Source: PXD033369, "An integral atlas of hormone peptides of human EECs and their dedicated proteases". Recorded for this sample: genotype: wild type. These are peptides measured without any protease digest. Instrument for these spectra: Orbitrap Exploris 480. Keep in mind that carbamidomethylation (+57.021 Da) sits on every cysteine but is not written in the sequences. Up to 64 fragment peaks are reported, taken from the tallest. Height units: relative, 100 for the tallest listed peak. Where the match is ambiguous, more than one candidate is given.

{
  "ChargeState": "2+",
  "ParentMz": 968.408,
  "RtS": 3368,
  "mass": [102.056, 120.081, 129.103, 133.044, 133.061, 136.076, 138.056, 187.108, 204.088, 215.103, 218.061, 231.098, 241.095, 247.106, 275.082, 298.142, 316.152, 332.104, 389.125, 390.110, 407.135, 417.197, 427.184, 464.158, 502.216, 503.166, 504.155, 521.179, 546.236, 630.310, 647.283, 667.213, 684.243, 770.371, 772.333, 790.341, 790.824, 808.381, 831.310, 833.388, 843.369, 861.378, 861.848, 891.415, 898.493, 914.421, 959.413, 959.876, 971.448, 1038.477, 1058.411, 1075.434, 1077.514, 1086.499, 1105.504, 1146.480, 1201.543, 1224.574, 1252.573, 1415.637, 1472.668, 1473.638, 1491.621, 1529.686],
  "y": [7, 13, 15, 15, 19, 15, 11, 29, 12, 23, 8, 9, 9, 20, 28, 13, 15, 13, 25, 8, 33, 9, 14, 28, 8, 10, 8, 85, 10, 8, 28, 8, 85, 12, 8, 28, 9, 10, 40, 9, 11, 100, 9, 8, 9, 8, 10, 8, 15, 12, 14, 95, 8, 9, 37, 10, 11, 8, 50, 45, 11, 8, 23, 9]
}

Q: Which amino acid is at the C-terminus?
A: Asparagine (N).

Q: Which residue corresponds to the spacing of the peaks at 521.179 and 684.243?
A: Taking the difference yields 163.064, in agreement with tyrosine (Y), residue mass 163.063.

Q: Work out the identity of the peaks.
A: 133.061 (y1 +N), 247.106 (y3 +GG), 407.135 (y4 +C), 464.158 (y5 +G), 521.179 (y6 +G), 684.243 (y7 +Y), 831.310 (y8 +F), 1075.434 (y10 +PF), 1146.480 (y11 +A), 1491.621 (y14 +GKC), 215.103 (b2 +DV), 316.152 (b3 +T), 502.216 (b5 +EG), 630.310 (b6 +K), 790.341 (b7 +C), 861.378 (b8 +A), 1105.504 (b10 +PF), 1252.573 (b11 +F), 1415.637 (b12 +Y), 1472.668 (b13 +G), 1529.686 (b14 +G), 389.125 (y4-H2O), 390.110 (y4-NH3), 504.155 (y6-NH3), 667.213 (y7-NH3), 1058.411 (y10-NH3), 298.142 (b3-H2O), 427.184 (b4-H2O), 772.333 (b7-H2O), 843.369 (b8-H2O), 187.108 (a2), 833.388 (a8), 1077.514 (a10), 1224.574 (a11), 218.061 (internal GC), 231.098 (internal TE), 275.082 (internal GGC), 332.104 (internal GGCG), 102.056 (imm. E), 120.081 (imm. F), 133.044 (imm. C(cam)), 136.076 (imm. Y)

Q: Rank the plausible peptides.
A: DVTEGKCAPFFYGGCGGN (prob. 99%)